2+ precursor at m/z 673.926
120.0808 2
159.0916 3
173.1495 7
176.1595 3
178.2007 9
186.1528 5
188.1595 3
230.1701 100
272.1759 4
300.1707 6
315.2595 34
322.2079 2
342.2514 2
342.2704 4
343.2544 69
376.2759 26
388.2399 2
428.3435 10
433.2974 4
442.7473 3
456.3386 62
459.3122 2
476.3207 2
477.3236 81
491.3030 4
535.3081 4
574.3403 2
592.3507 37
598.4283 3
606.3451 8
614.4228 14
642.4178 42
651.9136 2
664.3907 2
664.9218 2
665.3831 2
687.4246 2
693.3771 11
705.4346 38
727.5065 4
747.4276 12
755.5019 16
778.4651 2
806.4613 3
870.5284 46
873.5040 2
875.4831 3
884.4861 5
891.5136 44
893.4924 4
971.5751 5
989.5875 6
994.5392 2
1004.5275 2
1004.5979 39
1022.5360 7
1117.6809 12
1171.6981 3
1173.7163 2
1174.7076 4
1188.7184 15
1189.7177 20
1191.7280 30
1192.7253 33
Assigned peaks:
y1 376.2759
y2 477.3236
y3 592.3507
y4 705.4346
y5 891.5136
y6 1004.5979
b1 343.2544
b2 456.3386
b3 642.4178
b4 755.5019
b5 870.5284
b6 971.5751
y2-H2O 459.3122
y3-H2O 574.3403
y4-H2O 687.4246
y5-H2O 873.5040
a1 315.2595
a2 428.3435
a3 614.4228
a4 727.5065
parent-H2O++ 664.9218
int LW-CO 272.1759
int LW 300.1707
W immonium 159.0916
whole tag 230.1701
Shortlist: {"[+229.1629]-LLWIDTK[+229.1629]": "very strong, 99%"}
Modified residues: a TMT 6/10/11-plex tag on the N-terminus and a TMT 6/10/11-plex tag on K7
Intensity explained: 74%
Bonds covered: 6 of 6
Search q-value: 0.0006

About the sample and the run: The sample was taken from Mus musculus. Recorded for this sample: run type: fraction series; material: liver; genotype: Hlcs floxed; time: 24 h fasted; tmt mix: eGFP-injected control and iCre-injected Hlcs liver knockout; fraction: 12. The proteins had been digested by trypsin. The instrument in this experiment was Orbitrap Fusion Lumos; ions were fragmented by HCD.